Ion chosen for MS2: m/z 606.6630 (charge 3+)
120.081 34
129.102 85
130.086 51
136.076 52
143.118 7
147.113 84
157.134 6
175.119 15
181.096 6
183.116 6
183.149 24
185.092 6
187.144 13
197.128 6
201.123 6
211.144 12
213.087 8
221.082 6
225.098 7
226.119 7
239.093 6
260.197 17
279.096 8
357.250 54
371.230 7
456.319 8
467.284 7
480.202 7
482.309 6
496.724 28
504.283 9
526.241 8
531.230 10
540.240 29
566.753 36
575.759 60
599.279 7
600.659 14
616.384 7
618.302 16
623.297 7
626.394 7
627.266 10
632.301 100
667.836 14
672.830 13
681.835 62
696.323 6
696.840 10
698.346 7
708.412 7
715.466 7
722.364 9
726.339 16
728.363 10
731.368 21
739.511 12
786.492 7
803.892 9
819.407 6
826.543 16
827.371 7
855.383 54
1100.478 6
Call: RYC[Carbamidomethyl]FVEHSALVVPIK (0.99)
PTMs: carbamidomethylation on C3 | Calculated mass: 1816.9658 Da | Precursor mass error: +0.7 ppm | Explained intensity: 80% | Bond coverage: 12 of 14 | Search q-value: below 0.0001 | Protein match: Ig-like domain-containing protein (A0A8C4IS96) | Protein positions: 430-444 | Species: Dicentrarchus labrax | Neutral mass: 1816.967 Da | Stretches of unproven order: R1-C3
Peaks accounted for: 120.081 imm. F, 129.102 y1-H2O, 130.086 y1-NH3, 136.076 imm. Y, 147.113 y1, 183.149 int. PI-CO, 197.128 int. VP, 211.144 int. PI, 225.098 int. HS, 260.197 y2, 357.250 y3, 371.230 int. SALV, 456.319 y4, 480.202 b3, 496.724 b7++, 531.230 b8-H2O++, 540.240 b8++, 566.753 b9-H2O++, 575.759 b9++, 599.279 a4, 600.659 precursor-H2O+++, 623.297 b10-H2O++, 627.266 b4, 632.301 b10++, 672.830 b11-H2O++, 681.835 b11++, 698.346 a5, 722.364 b12-H2O++, 726.339 b5, 731.368 b12++, 739.511 y7, 826.543 y8, 855.383 b6

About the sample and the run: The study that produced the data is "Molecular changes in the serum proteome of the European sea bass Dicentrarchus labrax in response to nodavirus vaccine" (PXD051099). The material is from Dicentrarchus labrax. Conditions of this sample: material: blood serum. Proteins were proteolysed with trypsin. Measured on Orbitrap Exploris 480.